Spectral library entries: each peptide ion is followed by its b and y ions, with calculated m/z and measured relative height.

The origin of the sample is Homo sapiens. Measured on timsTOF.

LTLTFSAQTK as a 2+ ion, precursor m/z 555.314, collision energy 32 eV
(248.1605,6%) y2
(376.2191,12%) y3
(429.2708,16%) b4
(447.2562,18%) y4
(534.2882,17%) y5
(576.3392,22%) b5
(663.3712,15%) b6
(681.3566,26%) y6
(734.4083,16%) b7
(782.4043,100%) y7
(895.4883,34%) y8
(996.5360,27%) y9

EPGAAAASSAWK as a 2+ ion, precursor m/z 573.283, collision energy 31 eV
(284.1241,100%) b3
(333.1921,65%) y2
(404.2292,97%) y3
(426.1983,86%) b5
(578.2933,46%) y5
(649.3304,78%) y6
(720.3675,35%) y7
(742.3366,79%) b9
(791.4046,78%) y8
(813.3737,38%) b10
(919.4632,48%) y10
(999.4531,54%) b11
(1016.5160,45%) y11

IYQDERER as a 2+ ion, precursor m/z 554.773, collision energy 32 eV
(277.1547,52%) b2
(304.1616,29%) y2
(405.2133,34%) b3
(460.2627,34%) y3
(520.2402,100%) b4
(589.3052,80%) y4
(649.2828,32%) b5
(704.3322,30%) y5
(805.3839,34%) b6
(832.3907,84%) y6
(934.4265,69%) b7
(995.4541,29%) y7

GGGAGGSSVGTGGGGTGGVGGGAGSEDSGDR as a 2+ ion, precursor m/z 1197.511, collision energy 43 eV
(531.2158,53%) b8
(678.2689,69%) y6
(822.3224,69%) y8
(845.3748,48%) b12
(1007.4025,37%) y11
(1064.4240,39%) y12
(1174.5083,66%) b17
(1220.5138,100%) y14
(1330.5981,49%) b19

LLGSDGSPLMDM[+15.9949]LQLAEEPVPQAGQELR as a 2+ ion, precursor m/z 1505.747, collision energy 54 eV
(602.3256,65%) y5
(630.3093,61%) b7
(673.3628,68%) y6
(840.4462,65%) b9
(898.4741,100%) y8
(1094.5953,56%) y10
(1223.6378,73%) y11
(1352.6804,39%) y12
(1423.7175,52%) y13
(1536.8016,38%) y14

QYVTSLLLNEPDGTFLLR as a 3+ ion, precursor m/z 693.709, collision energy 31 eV
(292.1292,44%) b2
(391.1976,24%) b3
(401.2871,75%) y3
(459.7558,100%) y8^2
(492.2453,17%) b4
(524.2771,73%) y9^2
(548.3555,63%) y4
(579.2773,63%) b5
(649.4032,31%) y5
(692.3614,29%) b6
(706.4246,36%) y6
(805.4454,48%) b7
(821.4516,25%) y7
(918.5043,70%) y8
(918.5295,27%) b8
(1032.5724,23%) b9
(1047.5470,29%) y9
(1161.5898,23%) y10
(1161.6150,39%) b10